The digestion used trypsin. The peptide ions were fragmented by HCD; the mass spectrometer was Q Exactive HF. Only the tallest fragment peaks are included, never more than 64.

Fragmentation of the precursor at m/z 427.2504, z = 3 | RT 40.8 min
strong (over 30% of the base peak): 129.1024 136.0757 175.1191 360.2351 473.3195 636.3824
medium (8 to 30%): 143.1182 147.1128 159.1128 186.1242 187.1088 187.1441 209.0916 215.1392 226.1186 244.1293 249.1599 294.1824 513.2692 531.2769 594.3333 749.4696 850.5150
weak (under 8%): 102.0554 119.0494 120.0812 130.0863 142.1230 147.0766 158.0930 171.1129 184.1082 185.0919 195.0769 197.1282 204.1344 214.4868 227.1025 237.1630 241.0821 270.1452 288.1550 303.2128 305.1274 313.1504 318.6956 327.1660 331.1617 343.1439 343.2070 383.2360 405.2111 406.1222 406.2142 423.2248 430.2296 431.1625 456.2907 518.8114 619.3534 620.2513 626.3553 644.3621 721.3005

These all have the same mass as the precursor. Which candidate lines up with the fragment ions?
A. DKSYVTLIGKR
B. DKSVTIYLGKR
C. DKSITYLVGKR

B, namely DKSVTIYLGKR.

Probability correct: 95%
Assigned peaks:
imm. Y 136.0757
internal LG-28 143.1182
y1-17 158.0930
internal SV-28 159.1128
internal LG 171.1129
y1 175.1191
internal GK 186.1242
internal SV 187.1088
internal TI-28 187.1441
internal TI-18 197.1282
internal TI 215.1392
b2-18 226.1186
b2-17 227.1025
y4^2 237.1630
b2 244.1293
internal SVT-18 270.1452
internal SVT 288.1550
y2 303.2128
b3-18 313.1504
y5^2 318.6956
b3 331.1617
y3-17 343.2070
y3 360.2351
b4 430.2296
y4-17 456.2907
y4 473.3195
b5-18 513.2692
y9^2 518.8114
b5 531.2769
y5-17 619.3534
b6-18 626.3553
y5 636.3824
b6 644.3621
y6 749.4696
y7 850.5150